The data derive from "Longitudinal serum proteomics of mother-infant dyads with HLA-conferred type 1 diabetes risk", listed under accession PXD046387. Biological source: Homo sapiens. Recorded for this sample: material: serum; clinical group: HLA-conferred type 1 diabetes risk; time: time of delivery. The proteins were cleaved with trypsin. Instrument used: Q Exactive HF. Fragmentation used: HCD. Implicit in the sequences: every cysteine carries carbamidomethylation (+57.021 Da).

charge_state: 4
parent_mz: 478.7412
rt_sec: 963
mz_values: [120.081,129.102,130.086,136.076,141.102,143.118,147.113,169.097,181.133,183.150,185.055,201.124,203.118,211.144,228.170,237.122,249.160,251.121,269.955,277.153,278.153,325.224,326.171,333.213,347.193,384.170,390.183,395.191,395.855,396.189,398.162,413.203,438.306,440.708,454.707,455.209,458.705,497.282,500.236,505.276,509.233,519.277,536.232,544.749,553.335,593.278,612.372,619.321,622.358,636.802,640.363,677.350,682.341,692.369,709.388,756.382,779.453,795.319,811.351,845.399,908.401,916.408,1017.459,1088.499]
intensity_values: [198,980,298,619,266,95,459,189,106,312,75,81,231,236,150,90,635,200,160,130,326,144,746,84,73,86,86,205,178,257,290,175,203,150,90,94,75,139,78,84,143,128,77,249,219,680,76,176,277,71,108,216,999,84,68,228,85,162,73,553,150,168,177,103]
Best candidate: KVPLDSSPATCHNNIMK - 0.99
Formula: C80H134N24O26S2 | Error: +0.8 ppm | Share of listed intensity explained: 50% | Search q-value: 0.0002 | Organism: Homo sapiens | Stretches of unproven order: K1-V2, N14-I15
What each peak is: {"y1-H2O": 129.102, "internal-PLD": 326.171, "y10^2": 593.278, "y1": 147.113, "y2": 278.153, "y1-NH3": 130.086, "b6-H2O": 622.358, "y10^3 M+1": 396.189, "y9^2": 544.749, "b2-NH3": 211.144, "y6": 756.382, "b5": 553.335, "b4": 438.306, "y10^3": 395.855, "y8": 1017.459, "y5": 619.321, "internal-PLDS": 413.203, "y7": 916.408, "b2": 228.170, "b3": 325.224, "y8^2": 509.233, "b6": 640.363, "y9": 1088.499, "y4": 505.276, "internal-PLDSS": 500.236, "y9-NH3^2": 536.232, "a6": 612.372, "y7^2": 458.705, "y11^2": 636.802, "b7-H2O": 709.388}